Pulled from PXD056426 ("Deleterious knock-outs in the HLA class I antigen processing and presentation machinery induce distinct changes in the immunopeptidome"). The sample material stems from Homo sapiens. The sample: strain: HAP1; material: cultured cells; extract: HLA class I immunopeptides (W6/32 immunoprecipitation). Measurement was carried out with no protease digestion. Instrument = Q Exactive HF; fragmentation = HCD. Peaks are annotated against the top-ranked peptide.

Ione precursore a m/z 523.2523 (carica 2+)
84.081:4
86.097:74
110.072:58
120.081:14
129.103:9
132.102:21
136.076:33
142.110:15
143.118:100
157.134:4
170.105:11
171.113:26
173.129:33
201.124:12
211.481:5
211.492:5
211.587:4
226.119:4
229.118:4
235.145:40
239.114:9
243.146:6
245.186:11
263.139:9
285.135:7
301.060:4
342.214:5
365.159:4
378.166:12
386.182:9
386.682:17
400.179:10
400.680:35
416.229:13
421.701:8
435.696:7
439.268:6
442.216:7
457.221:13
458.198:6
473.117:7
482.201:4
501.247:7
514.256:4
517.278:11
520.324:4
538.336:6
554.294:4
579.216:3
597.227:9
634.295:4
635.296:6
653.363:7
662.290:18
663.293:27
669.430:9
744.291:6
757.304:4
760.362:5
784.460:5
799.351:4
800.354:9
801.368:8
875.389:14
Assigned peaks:
- imm L/I, 86.097
- imm H, 110.072
- imm F, 120.081
- y1, 132.102
- a2, 143.118
- b2, 171.113
- int(LD-CO), 201.124
- int(LD), 229.118
- int(TH), 239.114
- int(HF), 285.135
- int(THF), 386.182
- b4, 400.179
- y3, 416.229
- int(NETH), 482.201
- y4, 517.278
- y6, 760.362
- y7, 875.389
Match: GLDNETHFL (prob. 0.99)
Molecular formula: C46H68N12O16; Monoisotopic mass: 1044.4876 Da; Mass error: +2.3 ppm; Intensity explained: 46%; Bond coverage: 6 of 8; Source protein: Protein furry homolog-like (FRYL, O94915); Organism: Homo sapiens; Residues the ladder does not order: G1-L2, H7-F8